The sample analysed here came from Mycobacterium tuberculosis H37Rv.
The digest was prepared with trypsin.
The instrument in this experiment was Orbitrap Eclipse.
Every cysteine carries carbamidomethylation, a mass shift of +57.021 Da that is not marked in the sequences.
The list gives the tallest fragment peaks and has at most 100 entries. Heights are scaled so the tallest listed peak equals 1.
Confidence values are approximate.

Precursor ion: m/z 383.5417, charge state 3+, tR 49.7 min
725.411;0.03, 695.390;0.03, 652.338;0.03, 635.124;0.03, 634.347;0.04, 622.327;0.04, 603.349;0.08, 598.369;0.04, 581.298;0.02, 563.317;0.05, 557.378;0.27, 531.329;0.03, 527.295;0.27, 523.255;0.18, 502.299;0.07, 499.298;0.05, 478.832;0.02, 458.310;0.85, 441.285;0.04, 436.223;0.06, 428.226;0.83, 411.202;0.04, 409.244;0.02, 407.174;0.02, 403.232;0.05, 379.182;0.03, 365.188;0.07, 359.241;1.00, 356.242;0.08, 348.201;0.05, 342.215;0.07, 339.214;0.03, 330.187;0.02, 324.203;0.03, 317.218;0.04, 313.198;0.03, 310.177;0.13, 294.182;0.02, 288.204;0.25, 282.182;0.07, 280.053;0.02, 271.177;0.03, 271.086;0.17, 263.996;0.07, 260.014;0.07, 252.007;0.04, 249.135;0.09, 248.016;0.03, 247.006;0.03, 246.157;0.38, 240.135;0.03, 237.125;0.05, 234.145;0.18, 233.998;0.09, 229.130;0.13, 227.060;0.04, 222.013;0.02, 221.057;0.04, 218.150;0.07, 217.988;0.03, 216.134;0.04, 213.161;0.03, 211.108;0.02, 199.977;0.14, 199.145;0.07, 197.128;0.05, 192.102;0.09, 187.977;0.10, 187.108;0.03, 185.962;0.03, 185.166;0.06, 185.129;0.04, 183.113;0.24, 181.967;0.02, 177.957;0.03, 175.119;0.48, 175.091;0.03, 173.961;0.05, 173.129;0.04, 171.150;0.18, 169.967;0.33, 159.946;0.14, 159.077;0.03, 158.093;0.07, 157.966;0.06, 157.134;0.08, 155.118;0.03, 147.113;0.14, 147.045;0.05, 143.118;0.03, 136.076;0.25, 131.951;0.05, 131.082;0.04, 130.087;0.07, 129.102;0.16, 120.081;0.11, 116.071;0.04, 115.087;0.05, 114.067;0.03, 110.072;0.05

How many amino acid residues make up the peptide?
It has 11 residues.

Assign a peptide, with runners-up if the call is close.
{"RGVDVVSAMSK": "near certain"}

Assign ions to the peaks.
mz,ion
129.102,y1-H2O
130.087,y1-NH3
147.113,y1
216.134,y2-H2O
234.145,y2
313.198,b3
365.188,y3
411.202,b4-NH3
428.226,b4
436.223,y4
499.298,a5
523.255,y5
527.295,b5
622.327,y6
695.390,b7-H2O

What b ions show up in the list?
b3, b4 and b5.

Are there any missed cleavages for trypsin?
Cleavage was missed after R1, for a total of 1.

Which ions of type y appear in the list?
y1, y2, y3, y4, y5 and y6.